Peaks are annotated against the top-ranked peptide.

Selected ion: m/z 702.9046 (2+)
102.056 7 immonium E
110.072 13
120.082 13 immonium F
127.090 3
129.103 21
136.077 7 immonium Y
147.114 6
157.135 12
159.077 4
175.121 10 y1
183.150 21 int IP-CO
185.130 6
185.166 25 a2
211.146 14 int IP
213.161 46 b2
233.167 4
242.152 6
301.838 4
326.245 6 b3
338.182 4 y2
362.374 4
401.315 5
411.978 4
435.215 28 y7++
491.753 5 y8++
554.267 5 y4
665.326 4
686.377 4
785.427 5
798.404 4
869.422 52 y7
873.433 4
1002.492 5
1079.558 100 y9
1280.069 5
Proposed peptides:
1) VLIPLPAFSEYR (0.99)
PTMs: none; Calculated monoisotopic mass: 1403.7813 Da; Protein: Aminotransferase (DEACI_2585, A0A8S0WPH2); Measured neutral mass: 1403.795 Da

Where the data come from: The sample was sourced from Acididesulfobacillus acetoxydans. Conditions of this sample: strain: DSM 29876; material: cells; medium: anoxic basal medium with glycerol and yeast extract; time: mid-exponential phase; treatment: nitrate as electron acceptor (20 mM nitrate). The protease here was trypsin. The fragmentation method was HCD, and the measurements were made on Orbitrap Exploris 480.